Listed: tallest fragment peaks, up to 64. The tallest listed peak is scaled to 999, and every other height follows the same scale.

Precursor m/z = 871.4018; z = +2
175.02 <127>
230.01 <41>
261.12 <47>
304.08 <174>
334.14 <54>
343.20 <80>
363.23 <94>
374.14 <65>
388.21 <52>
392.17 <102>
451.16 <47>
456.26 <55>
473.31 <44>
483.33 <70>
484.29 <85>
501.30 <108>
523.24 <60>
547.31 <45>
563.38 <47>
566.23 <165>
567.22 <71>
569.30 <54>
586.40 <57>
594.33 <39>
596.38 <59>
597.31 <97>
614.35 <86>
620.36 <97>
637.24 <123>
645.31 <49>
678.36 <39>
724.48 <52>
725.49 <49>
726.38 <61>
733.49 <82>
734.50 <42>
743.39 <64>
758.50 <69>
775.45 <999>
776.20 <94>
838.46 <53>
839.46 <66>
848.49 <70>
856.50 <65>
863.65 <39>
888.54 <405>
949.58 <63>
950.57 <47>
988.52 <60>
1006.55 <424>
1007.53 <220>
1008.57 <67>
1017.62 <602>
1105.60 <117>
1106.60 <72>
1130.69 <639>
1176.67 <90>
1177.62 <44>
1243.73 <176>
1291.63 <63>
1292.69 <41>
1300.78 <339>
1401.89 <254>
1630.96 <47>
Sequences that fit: {"[+43.0058]-MEFDAVGTDLGSISEK": 0.90}
Mods: carbamylation on the N-terminus
Elemental formula: C73H116N18O29S
Theoretical neutral mass: 1740.7876 Da
Error: +0.8 ppm
Cleavages seen: 12 of 15
Neutral mass: 1740.789 Da
Residues whose order the peaks leave open: S12-I13, S14-K16
Ions assigned:
175.02 <127> = b1
230.01 <41> = ?
261.12 <47> = ?
304.08 <174> = b2
334.14 <54> = ?
343.20 <80> = ?
363.23 <94> = y3
374.14 <65> = ?
388.21 <52> = ?
392.17 <102> = ?
451.16 <47> = b3
456.26 <55> = ?
473.31 <44> = ?
483.33 <70> = ?
484.29 <85> = ?
501.30 <108> = ?
523.24 <60> = ?
547.31 <45> = ?
563.38 <47> = y5
566.23 <165> = b4
567.22 <71> = b4+i
569.30 <54> = ?
586.40 <57> = ?
594.33 <39> = ?
596.38 <59> = ?
597.31 <97> = ?
614.35 <86> = ?
620.36 <97> = y6
637.24 <123> = b5
645.31 <49> = ?
678.36 <39> = ?
724.48 <52> = ?
725.49 <49> = ?
726.38 <61> = ?
733.49 <82> = y7
734.50 <42> = y7+i
743.39 <64> = ?
758.50 <69> = ?
775.45 <999> = y15-H2O(2+) or b7-H2O
776.20 <94> = ?
838.46 <53> = ?
839.46 <66> = ?
848.49 <70> = y8
856.50 <65> = ?
863.65 <39> = ?
888.54 <405> = ?
949.58 <63> = y9
950.57 <47> = y9+i
988.52 <60> = y10-H2O
1006.55 <424> = y10
1007.53 <220> = y10+i
1008.57 <67> = ?
1017.62 <602> = ?
1105.60 <117> = y11
1106.60 <72> = y11+i
1130.69 <639> = ?
1176.67 <90> = y12
1177.62 <44> = y12+i
1243.73 <176> = ?
1291.63 <63> = y13
1292.69 <41> = y13+i
1300.78 <339> = ?
1401.89 <254> = ?
1630.96 <47> = ?

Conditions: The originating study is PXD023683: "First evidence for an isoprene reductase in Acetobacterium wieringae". An anaerobic enrichment culture dominated by Acetobacterium wieringae (with a minor Comamonas sp.) was grown on H2/bicarbonate with or without isoprene to find proteins involved in isoprene reduction to methylbutene. Label-free comparative metaproteomics of replicate cultures from both conditions was combined with metagenome-assembled genomes. Recorded for this sample: organism: enrichment culture (Acetobacterium wieringae and Comamonas sp.); material: cells; medium: H2/bicarbonate minimal medium; treatment: no isoprene; time: 10 days. Digestion enzyme: trypsin. The fragmentation method was HCD, and the measurements were made on Orbitrap Fusion Lumos. Fragment m/z values are accurate only to about 0.5.